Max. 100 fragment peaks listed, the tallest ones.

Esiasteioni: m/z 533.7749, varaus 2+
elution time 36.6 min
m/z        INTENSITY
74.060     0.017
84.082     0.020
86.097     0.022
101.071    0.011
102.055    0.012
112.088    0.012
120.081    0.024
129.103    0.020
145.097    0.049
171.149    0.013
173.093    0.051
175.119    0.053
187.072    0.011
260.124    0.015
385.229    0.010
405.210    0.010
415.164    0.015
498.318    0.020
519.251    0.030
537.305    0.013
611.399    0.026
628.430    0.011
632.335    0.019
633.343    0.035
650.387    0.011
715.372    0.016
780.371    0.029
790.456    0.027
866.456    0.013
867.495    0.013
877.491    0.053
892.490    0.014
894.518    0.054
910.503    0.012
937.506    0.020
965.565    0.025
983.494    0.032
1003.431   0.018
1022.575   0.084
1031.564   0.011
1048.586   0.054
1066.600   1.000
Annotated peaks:
537.305	y4
650.387	y5 +L
866.456	y7 +SE
937.506	y8 +A
129.103	y1-H2O
102.055	a1
173.093	a2
260.124	a3
84.082	imm. K-NH3
86.097	imm. L/I
120.081	imm. F
Peptide candidates: {"EASELFKDK": "probable, 90%"}
Mods: none | Molecular formula: C47H75N11O17 | Precursor error: +0.9 ppm | Explained intensity: 11% | Cleavages seen: 4 of 8 | Source protein: Unconventional myosin-Ib (MYO1B, O43795) | Residues: 943-951 | Observed mass: 1065.535 Da | Residues the ladder does not order: S3-E4, F6-K9

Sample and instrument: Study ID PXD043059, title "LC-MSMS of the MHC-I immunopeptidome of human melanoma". The biological source of the sample is Homo sapiens. The sample: extract: MHC class I immunoprecipitated peptides. Take into account that no protease digestion was applied to these peptides. Data were collected on orbitrap.